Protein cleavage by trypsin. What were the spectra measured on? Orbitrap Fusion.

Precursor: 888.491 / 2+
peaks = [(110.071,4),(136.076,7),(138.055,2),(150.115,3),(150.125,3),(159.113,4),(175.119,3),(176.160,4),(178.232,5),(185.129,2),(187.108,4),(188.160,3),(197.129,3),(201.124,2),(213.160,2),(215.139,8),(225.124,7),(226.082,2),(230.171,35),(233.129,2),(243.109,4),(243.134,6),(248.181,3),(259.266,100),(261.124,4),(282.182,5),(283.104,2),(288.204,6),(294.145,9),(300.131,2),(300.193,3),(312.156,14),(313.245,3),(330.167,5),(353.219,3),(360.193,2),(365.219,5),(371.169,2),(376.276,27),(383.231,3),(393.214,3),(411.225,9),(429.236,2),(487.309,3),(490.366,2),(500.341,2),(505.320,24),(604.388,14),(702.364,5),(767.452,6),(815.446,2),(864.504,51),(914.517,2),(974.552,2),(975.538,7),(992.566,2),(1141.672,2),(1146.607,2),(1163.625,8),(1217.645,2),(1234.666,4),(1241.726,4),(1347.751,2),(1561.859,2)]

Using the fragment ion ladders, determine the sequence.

With a charge of 2+, the precursor at m/z 888.491 amounts to 1774.967 Da as a neutral molecule.

y series, read from the C-terminus, starting from water plus a proton (19.018):
y1 376.276: +357.258 = K(+229.16)
y2 505.320: +129.044 = E
y3 604.388: +99.068 = V
y4 767.452: +163.064 = Y
y5 864.504: +97.052 = P
y6 992.566: +128.062 = Q
y8 1163.625: +171.059 = a gap that may be G + N (this step gives no order)
y9 1234.666: +71.041 = A
y10 1347.751: +113.085 = L/I
The last y ion falls 428.22 short of MH+, which corresponds to an unassigned stretch

b ladder as read from the N-terminus, with a proton (1.007) as the base:
b2 243.134: +242.127 = a gap that may be E + L/I (this step gives no order)
b3 330.167: +87.033 = S
b4 429.236: +99.069 = V

Reading, N- to C-terminus: (242.127 Da)SVLA(171.059 Da)QPYVEK(+229.16) (unresolved stretches are given as masses). Read L as L or I.

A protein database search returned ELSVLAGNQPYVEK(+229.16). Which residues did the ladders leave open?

242.127 Da is EL, whose residues add up to 242.127.
171.059 Da is GN, whose residues add up to 171.064.
Whole peptide: calculated 1774.967 Da, measured 1774.967.

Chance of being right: 0.99
Peaks accounted for: immonium Y = 136.08; int(SV-28) = 159.11; int(LA) = 185.13; int(SV) = 187.11; int(LS) = 201.12; int(VL) = 213.16; a2 = 215.14; b2-18 = 225.12; tag ion = 230.17; int(PY-28) = 233.13; int(NQ) = 243.11; b2 = 243.13; int(PY) = 261.12; int(LSV-18) = 282.18; int(GNQ) = 300.13; int(LSV) = 300.19; b3-18 = 312.16; b3 = 330.17; int(PYV) = 360.19; int(AGNQ) = 371.17; y1 = 376.28; b4-18 = 411.23; b4 = 429.24; y2-18 = 487.31; y2 = 505.32; y3 = 604.39; y4 = 767.45; y5 = 864.50; y6-18 = 974.55; y6-17 = 975.54; y6 = 992.57; y8-17 = 1146.61; y8 = 1163.63; y9-17 = 1217.65; y9 = 1234.67; y10 = 1347.75